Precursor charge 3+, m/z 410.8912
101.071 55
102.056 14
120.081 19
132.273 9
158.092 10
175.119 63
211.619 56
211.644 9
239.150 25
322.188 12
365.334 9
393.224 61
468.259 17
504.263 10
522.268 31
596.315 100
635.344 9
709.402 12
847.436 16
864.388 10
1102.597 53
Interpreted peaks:
mz,ion
175.119,y1 +R
322.188,y2 +F
393.224,y3 +A
522.268,y4 +E
635.344,y5 +I
847.436,y7 +PD
1102.597,y9 +VR
596.315,b6
709.402,b7 +I
158.092,y1-NH3
504.263,y4-H2O
101.071,a2
468.259,int VRPD
102.056,imm. E
120.081,imm. F
Suggested sequence: GAVRPDIEAFR
Probability: 99%
Elemental formula: C54H87N17O16
Monoisotopic mass: 1229.6517 Da
Bond coverage: 7 of 10
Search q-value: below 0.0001
Protein match: tRNA uridine(34) hydroxylase (trhO, O31457)
Observed mass: 1229.652 Da
Residues the ladder does not order: G1-A2, V3-R4, P5-D6

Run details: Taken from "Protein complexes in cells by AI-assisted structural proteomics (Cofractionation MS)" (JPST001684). The sample analysed here came from Bacillus subtilis subsp. subtilis str. 168. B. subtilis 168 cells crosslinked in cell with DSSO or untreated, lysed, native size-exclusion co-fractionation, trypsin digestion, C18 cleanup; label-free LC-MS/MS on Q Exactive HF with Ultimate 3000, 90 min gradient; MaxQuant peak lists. Proteins were digested with trypsin.